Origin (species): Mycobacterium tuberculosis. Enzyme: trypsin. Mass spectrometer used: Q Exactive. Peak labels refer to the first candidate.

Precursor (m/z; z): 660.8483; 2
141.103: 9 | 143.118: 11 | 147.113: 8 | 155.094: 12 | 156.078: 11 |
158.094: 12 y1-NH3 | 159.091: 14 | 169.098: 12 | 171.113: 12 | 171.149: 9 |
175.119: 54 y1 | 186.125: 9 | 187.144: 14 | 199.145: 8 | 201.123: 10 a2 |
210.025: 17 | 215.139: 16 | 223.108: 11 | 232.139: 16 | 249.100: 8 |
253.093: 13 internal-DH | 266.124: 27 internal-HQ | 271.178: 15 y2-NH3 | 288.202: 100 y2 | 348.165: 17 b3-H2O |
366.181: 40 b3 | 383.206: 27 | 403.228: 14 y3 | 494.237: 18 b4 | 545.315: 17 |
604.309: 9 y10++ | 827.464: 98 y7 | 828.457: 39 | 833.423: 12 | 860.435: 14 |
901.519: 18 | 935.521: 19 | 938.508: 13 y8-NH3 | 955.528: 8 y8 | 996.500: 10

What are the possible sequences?
LDHQPIVDDIR
Certainty: 0.99

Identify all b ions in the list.
b3 and b4.

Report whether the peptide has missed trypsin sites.
None were missed.